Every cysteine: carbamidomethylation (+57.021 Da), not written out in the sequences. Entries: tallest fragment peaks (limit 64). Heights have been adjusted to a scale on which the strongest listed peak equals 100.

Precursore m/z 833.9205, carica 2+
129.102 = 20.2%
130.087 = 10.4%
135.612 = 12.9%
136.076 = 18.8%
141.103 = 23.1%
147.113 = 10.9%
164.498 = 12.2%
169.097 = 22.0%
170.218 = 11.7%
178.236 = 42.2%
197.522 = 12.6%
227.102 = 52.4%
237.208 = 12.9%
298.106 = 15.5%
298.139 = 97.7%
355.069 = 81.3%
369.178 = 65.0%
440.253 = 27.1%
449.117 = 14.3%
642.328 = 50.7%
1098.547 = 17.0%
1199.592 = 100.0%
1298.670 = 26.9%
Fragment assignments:
* 129.102 = y1-H2O
* 130.087 = y1-NH3
* 141.103 = a2
* 147.113 = y1
* 169.097 = b2
* 227.102 = internal PE
* 298.139 = b3
* 369.178 = b4
* 642.328 = y5
* 1098.547 = y9
* 1199.592 = y10
* 1298.670 = y11
Rank 1: APEAVTDEVINSFFK
Assignment confidence: 99%
Mods: none
Elemental formula: C76H115N17O25
Calculated mass: 1665.8250 Da
Mass error: +0.9 ppm
Intensity explained: 65%
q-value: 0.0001
Organism: Trichoplusia ni

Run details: The study covers Spodoptera frugiperda and Trichoplusia ni. Sample conditions: strain: High Five; material: cells; extract: tryptic peptides, high pH reversed-phase prefractionated; method: MaxQuant Andromeda peak list, HCD FTMS. Proteins were subjected to digestion with trypsin. Fragment m/z values are singly charged equivalents where a charge could be assigned, and as recorded otherwise.